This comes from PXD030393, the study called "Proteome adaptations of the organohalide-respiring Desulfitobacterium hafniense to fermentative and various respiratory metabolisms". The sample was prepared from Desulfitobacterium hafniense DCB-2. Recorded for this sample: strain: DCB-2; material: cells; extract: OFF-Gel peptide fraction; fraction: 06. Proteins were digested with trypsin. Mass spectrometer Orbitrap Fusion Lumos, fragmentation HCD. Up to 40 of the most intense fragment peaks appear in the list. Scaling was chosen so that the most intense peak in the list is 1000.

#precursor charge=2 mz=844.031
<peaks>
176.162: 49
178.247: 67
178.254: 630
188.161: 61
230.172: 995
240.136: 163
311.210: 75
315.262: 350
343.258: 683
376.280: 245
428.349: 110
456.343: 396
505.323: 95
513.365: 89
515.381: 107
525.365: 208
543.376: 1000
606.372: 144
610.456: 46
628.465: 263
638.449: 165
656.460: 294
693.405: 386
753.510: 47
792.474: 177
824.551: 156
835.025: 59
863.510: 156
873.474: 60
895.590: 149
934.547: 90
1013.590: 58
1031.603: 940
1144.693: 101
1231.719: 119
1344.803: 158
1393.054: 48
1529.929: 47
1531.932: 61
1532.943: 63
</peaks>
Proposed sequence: [+229.1629]-LLSLPAAVSTEK[+229.1629] (prob. 0.99)
PTMs: a TMT 6/10/11-plex tag on the N-terminus and a TMT 6/10/11-plex tag on K12
Calculated monoisotopic mass: 1686.0333 Da
Explained intensity: 86%
Bond coverage: 11 of 11
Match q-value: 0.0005
Taxon: Desulfitobacterium hafniense
Neutral mass: 1686.047 Da
Identified fragments:
<peaks>
176.162: 49 ?
178.247: 67 ?
178.254: 630 ?
188.161: 61 ?
230.172: 995 whole tag
240.136: 163 internal PAA
311.210: 75 ?
315.262: 350 a1
343.258: 683 b1
376.280: 245 y1
428.349: 110 a2
456.343: 396 b2
505.323: 95 y2
513.365: 89 ?
515.381: 107 a3
525.365: 208 b3-H2O
543.376: 1000 b3
606.372: 144 y3
610.456: 46 ?
628.465: 263 a4
638.449: 165 b4-H2O
656.460: 294 b4
693.405: 386 y4
753.510: 47 b5
792.474: 177 y5
824.551: 156 b6
835.025: 59 precursor-H2O 2+
863.510: 156 y6
873.474: 60 ?
895.590: 149 b7
934.547: 90 y7
1013.590: 58 y8-H2O
1031.603: 940 y8
1144.693: 101 y9
1231.719: 119 y10
1344.803: 158 y11
1393.054: 48 ?
1529.929: 47 ?
1531.932: 61 ?
1532.943: 63 ?
</peaks>